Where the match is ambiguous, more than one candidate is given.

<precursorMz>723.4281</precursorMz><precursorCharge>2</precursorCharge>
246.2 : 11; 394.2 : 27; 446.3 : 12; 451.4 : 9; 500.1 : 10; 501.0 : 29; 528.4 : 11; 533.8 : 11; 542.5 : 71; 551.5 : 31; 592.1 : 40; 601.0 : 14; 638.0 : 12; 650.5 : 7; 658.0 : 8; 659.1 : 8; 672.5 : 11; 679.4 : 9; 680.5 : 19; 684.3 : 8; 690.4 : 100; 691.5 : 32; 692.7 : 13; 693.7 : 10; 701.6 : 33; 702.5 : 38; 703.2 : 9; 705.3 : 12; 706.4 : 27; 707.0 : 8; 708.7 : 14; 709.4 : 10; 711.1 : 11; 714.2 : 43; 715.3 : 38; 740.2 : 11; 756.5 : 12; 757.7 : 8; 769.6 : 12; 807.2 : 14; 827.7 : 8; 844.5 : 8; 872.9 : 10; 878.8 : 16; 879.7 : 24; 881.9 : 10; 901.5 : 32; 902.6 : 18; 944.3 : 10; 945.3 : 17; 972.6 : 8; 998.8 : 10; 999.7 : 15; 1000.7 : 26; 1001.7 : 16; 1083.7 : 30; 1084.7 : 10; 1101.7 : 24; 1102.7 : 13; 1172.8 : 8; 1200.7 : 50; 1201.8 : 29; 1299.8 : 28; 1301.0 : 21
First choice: [+57.0215]-RLYSLPNVTVVK
Chance of being right: 0.30
Neutral mass: 1444.842 Da
Fragment matches: y2 at 246.2 | y4 at 446.3 | b7++ at 451.4 | b8++ at 501.0 | y5-NH3 at 528.4 | b9++ or y10-H2O++ at 551.5 | b10++ at 601.0 | b11++ at 650.5 | b5-H2O at 672.5 | b5 at 690.4 | b5 isotope at 691.5 | precursor-H2O++ at 714.2 | y7 at 756.5 | b7 at 901.5 | b7 isotope at 902.6 | a8 at 972.6 | b8 at 1000.7 | b8 isotope at 1001.7 | b9 at 1101.7 | b9 isotope at 1102.7 | b10 at 1200.7 | b10 isotope at 1201.8 | b11 at 1299.8 | b11 isotope at 1301.0

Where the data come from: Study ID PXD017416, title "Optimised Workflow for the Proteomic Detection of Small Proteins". Sample source (organism): Bacillus subtilis subsp. subtilis str. 168. The sample: strain: 168 trp+; material: cells; extract: Lys-C digest; method: LTQ Orbitrap Elite, CID. The spectra were recorded with CID fragmentation. Expect fragment mass errors of up to 0.5 m/z.